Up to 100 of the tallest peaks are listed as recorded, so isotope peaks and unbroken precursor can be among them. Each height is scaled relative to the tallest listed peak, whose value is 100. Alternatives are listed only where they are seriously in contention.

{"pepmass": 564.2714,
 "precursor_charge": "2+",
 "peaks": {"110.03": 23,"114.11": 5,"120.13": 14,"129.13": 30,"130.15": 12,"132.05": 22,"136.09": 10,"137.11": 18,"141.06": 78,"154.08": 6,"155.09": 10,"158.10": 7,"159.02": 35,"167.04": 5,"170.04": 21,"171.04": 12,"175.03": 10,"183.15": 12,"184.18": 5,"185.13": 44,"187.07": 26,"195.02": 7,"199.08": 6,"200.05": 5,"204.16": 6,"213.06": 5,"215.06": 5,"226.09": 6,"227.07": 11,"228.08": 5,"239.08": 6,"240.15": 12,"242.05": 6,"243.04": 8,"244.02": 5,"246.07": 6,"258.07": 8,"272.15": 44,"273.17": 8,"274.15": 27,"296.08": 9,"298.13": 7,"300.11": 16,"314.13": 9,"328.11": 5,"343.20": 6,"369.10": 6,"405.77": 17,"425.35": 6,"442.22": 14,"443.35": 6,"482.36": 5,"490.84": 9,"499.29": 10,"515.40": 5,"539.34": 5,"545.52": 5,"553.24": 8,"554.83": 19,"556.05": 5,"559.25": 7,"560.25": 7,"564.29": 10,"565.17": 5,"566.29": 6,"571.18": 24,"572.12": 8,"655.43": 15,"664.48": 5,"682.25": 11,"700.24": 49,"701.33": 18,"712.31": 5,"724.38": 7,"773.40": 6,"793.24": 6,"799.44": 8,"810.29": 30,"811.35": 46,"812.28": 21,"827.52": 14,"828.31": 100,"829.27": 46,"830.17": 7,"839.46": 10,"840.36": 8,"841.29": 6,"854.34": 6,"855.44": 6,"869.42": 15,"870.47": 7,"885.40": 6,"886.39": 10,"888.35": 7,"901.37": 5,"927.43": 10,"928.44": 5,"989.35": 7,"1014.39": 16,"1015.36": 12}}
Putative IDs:
#1 LWQEEQER[Label:13C(6)15N(4)] | almost certain
Precursor mass error: -0.0 ppm
Matched intensity: 34%
Bonds covered: 7 of 7
Order taken from the database: none
Assignments: 185.13 -> y1, 314.13 -> y2, 442.22 -> y3, 571.18 -> y4, 700.24 -> y5, 828.31 -> y6, 1014.39 -> y7, 300.11 -> b2, 167.04 -> y1-H2O, 296.08 -> y2-H2O, 553.24 -> y4-H2O, 682.25 -> y5-H2O, 272.15 -> a2, 159.02 -> Imm-W, 572.12 -> y4 13C, 701.33 -> y5 13C, 829.27 -> y6 13C, 1015.36 -> y7 13C

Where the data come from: The analysed material came from Homo sapiens. The instrument used was Orbitrap Fusion. Fragment m/z values are accurate only to about 0.5.